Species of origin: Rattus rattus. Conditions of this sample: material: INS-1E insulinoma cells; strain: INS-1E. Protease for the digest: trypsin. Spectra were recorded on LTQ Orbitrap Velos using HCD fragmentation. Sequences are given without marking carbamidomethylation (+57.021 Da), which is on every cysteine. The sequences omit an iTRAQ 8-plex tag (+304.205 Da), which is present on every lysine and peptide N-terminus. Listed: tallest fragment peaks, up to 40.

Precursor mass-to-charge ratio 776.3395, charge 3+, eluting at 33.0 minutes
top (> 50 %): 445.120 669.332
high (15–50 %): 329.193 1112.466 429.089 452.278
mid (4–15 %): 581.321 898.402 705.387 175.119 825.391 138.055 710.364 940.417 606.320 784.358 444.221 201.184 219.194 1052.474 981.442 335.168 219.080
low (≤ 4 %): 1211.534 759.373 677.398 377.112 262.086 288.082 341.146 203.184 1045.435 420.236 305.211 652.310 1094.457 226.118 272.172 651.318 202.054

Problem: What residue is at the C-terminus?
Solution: R, arginine.

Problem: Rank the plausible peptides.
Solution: FEEDDGDVAM[Oxidation]NDPQDGPR
Estimated confidence: 99%

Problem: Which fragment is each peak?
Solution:
m/z 669.332: y6
m/z 329.193: y3
m/z 1112.466: b7
m/z 452.278: b1
m/z 581.321: b2
m/z 898.402: y8
m/z 175.119: y1
m/z 825.391: b4
m/z 710.364: b3
m/z 940.417: b5
m/z 784.358: y7
m/z 444.221: y4
m/z 1052.474: y10-CH4SO
m/z 981.442: y9-CH4SO
m/z 335.168: y6++
m/z 219.080: int(AM[Oxidation])
m/z 1211.534: b8
m/z 377.112: int(M[Oxidation]ND)
m/z 262.086: int(M[Oxidation]N)
m/z 288.082: int(DDG)
m/z 341.146: int(DPQ)
m/z 1045.435: y9
m/z 305.211: cleaved tag
m/z 652.310: y6-NH3
m/z 1094.457: b7-H2O
m/z 226.118: int(PQ)
m/z 272.172: y2
m/z 651.318: y6-H2O